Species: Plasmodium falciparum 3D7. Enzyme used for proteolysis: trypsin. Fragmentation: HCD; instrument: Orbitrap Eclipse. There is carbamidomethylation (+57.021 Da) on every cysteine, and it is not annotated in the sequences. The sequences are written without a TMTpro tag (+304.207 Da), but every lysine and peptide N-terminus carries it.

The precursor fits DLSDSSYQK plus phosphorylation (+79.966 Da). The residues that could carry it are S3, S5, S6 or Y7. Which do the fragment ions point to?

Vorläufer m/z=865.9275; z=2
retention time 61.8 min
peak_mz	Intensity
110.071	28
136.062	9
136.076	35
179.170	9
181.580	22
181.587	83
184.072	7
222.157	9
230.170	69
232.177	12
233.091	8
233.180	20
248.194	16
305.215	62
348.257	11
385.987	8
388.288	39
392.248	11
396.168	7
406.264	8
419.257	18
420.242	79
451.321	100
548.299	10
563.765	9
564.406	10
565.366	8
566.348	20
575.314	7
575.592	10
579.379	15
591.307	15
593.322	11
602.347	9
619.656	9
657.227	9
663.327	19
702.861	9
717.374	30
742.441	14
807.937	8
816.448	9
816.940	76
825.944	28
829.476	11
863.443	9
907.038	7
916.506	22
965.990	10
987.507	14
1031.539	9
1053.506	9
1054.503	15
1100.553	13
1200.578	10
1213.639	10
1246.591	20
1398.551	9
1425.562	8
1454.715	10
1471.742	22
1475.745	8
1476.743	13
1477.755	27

So it is S3: DLS(+79.97)DSSYQK. Agreement with y5 at 916.506 and y6 at 1031.539 is found for S3 but not for S5. Agreement with y4 at 829.476, y5 at 916.506 and y6 at 1031.539 is found for S3 but not for S6. Modification at S3 explains y3 at 742.441, y4 at 829.476 and y5 at 916.506; modification at Y7 does not.

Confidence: 99%
Peak identities: 136.076 -> Imm-Y, 305.215 -> whole tag, 392.248 -> a1, 420.242 -> b1, 451.321 -> y1, 579.379 -> y2, 602.347 -> b3-H3PO4, 717.374 -> b4-H3PO4, 742.441 -> y3, 816.940 -> precursor-H3PO4++, 829.476 -> y4, 916.506 -> y5, 1031.539 -> y6, 1054.503 -> b7-H3PO4, 1100.553 -> y7-H3PO4, 1213.639 -> y8-H3PO4